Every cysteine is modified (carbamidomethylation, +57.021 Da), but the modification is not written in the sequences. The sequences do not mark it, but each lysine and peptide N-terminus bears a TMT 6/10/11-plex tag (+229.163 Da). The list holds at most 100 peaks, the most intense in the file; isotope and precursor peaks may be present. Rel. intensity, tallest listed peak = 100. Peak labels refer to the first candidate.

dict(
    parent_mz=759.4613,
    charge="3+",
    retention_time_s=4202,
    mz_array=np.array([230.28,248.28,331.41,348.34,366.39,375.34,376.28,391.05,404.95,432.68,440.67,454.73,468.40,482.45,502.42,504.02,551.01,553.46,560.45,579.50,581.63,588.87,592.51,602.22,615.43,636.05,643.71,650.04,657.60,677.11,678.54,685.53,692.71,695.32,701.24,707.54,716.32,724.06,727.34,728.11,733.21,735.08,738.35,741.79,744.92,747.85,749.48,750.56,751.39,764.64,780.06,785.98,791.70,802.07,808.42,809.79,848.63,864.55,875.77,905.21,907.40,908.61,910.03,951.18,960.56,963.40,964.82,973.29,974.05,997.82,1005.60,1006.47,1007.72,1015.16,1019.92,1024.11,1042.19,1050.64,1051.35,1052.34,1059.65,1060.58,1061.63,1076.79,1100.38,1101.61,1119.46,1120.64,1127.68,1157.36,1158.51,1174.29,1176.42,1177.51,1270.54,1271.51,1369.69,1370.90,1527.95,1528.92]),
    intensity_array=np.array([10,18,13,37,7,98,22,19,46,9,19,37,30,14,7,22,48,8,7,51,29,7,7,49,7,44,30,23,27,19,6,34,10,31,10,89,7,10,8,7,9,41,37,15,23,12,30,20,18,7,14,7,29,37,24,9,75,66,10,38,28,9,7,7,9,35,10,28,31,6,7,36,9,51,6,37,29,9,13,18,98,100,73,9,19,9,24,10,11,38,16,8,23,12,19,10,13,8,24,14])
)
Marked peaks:
864.55 y7
963.40 y8 +V
482.45 y8(2+)
1119.46 y9 +R
560.45 y9(2+)
579.50 b7(2+)
657.60 b8(2+) +R
907.40 b14(2+)
951.18 b15(2+) +S
733.21 y5-NH3
910.03 y14-H2O(2+)
432.68 y7(2+) or b8-H2O(3+)
1120.64 y9 M+1
Call: LPKGVGFRVGGETGSK - fairly high, 90%
Modifications: only the fixed ones | Molecular formula: C94[13C]12H177N24[15N]3O27 | Calculated monoisotopic mass: 2275.3621 Da | Precursor error: -0.0 ppm | Share of listed intensity explained: 12% | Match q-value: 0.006 | Protein: Peptidyl-glycine alpha-amidating monooxygenase (PAM, P19021) | Protein's organism: Homo sapiens | Precursor neutral mass: 2275.362 Da

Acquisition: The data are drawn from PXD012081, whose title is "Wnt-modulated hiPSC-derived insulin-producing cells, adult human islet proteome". This one is from Homo sapiens. The sample: run type: fraction series; material: hiPSC-derived pancreatic endocrine cells and adult pancreatic islets (mixed in TMT pool); extract: basic pH reversed-phase peptide fraction. Protease used: trypsin. MS instrument: Orbitrap Fusion | fragmentation: CID. Fragment m/z values are accurate only to about 0.5.